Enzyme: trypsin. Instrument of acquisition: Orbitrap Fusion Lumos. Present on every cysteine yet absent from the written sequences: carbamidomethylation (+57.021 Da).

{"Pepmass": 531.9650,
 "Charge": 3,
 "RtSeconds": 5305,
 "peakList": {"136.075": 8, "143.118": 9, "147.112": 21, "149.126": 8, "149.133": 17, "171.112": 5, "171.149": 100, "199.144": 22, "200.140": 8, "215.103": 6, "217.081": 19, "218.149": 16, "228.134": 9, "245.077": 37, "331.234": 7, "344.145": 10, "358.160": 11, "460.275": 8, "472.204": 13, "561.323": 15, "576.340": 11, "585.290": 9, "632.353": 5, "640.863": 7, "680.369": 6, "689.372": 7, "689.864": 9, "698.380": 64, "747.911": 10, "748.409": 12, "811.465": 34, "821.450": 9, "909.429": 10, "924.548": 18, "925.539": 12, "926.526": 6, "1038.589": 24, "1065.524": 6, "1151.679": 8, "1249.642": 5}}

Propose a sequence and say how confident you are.
VVDELNLLHTELAK
Certainty: confident
Could also be: none

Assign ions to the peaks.
a2 at 171.149 | y6 at 698.380 | internal DE at 245.077 | y7 at 811.465 | y9 at 1038.589 | b2 at 199.144 | y1 at 147.112 | internal DE-CO at 217.081 | y8 at 924.548 | y2 at 218.149 | y5 at 561.323 | internal DELN at 472.204 | y13++ 13C at 748.409 | internal DEL at 358.160 | y10++ at 576.340 | y13++ at 747.911 | internal VDE at 344.145 | internal LN at 228.134 | y12-NH3++ at 689.864 | y2-H2O at 200.140 | y10 at 1151.679 | y4 at 460.275 | y12-H2O++ at 689.372 | y11++ at 640.863 | y3 at 331.234 | y6-H2O at 680.369 | internal VD at 215.103 | y11-NH3++ at 632.353

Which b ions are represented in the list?
b2.

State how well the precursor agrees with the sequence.
The deviation from the calculated m/z of 531.9664 is -2.6 ppm.